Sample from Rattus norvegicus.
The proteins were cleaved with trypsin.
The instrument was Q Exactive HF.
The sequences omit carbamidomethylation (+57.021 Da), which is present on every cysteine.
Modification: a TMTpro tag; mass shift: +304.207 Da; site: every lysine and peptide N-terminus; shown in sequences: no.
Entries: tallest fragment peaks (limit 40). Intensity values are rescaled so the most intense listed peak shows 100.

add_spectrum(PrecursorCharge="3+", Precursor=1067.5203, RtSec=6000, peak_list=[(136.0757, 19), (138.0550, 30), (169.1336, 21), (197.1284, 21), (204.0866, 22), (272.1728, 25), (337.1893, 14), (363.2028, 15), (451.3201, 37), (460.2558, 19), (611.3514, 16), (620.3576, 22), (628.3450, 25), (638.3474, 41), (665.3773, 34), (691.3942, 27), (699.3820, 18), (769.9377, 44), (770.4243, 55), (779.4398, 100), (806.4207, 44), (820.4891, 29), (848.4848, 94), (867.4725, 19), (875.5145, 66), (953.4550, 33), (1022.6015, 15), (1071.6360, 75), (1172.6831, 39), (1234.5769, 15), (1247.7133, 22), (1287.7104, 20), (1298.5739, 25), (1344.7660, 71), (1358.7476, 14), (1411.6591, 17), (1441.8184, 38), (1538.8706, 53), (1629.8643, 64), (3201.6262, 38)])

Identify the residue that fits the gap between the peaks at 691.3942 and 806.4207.
Gap 115.0265: aspartate (D), residue mass 115.0269.

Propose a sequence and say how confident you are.
DSLADM[Oxidation]SEELCPSSADTPVPLPFFVR
Assignment confidence: 0.99

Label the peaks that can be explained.
665.38 y5
875.51 y7
1071.64 y9
1172.68 y10
1287.71 y11
1358.75 y12
1629.86 y15
620.36 b3
691.39 b4
806.42 b5
953.46 b6
1298.57 b9
1411.66 b10
1234.58 b9-CH4SO

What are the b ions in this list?
b3, b4, b5, b6, b9 and b10.

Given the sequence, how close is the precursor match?
Theoretical m/z 1067.5199; mass error +0.4 ppm.

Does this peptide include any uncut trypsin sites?
None.